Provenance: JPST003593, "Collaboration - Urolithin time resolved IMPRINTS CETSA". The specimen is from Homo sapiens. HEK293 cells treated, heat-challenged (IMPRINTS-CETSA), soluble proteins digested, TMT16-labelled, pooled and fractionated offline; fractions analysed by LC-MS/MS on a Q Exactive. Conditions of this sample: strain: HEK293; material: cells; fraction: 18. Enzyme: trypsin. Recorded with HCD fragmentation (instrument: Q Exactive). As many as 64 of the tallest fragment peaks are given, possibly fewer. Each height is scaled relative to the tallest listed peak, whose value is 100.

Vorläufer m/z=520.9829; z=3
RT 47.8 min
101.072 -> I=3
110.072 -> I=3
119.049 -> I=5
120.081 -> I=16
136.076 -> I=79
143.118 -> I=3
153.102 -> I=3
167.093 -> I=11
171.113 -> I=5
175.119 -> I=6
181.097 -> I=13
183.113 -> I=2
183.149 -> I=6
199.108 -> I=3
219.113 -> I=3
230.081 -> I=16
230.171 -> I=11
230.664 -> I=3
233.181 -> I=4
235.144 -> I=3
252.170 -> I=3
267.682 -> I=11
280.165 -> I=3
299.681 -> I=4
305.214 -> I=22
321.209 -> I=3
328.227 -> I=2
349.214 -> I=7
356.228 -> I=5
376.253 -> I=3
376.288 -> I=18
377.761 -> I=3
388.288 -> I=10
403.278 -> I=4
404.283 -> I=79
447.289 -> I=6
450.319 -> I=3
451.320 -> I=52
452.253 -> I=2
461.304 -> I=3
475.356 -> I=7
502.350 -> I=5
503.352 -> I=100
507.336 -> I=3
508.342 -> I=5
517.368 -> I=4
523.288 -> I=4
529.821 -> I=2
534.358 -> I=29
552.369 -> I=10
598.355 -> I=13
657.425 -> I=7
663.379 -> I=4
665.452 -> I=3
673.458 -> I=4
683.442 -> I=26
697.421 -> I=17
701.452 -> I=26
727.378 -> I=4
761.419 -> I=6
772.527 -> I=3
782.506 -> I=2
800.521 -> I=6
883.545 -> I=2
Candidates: {"(+304.21)-VVPTVYM(+15.99)K(+304.21)": "confident"}
Mods: a TMTpro tag on the N-terminus, oxidation on M7 and a TMTpro tag on K8 | Elemental formula: C60[13C]14H123N11[15N]4O18S | Share of listed intensity explained: 71% | Bonds covered: 6 of 7 | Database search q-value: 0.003 | From protein: Endoplasmic reticulum-Golgi intermediate compartment protein 3 (ERGIC3, Q9Y282) | Protein positions: 282-289 | Taxon: Homo sapiens | Observed mass: 1559.927 Da | Residues whose order the peaks leave open: P3-T4
Fragment assignments:
  136.08 immonium Y
  171.11 internal PT-CO
  181.10 internal PT-H2O
  199.11 internal PT
  267.68 y2-CH4SO^2
  299.68 y2^2
  305.21 intact tag
  376.29 a1
  404.28 b1
  451.32 y1
  475.36 a2
  503.35 b2
  534.36 y2-CH4SO
  598.36 y2
  673.46 a4
  683.44 b4-H2O
  697.42 y3-CH4SO
  701.45 b4
  761.42 y3
  772.53 a5
  782.51 b5-H2O
  800.52 b5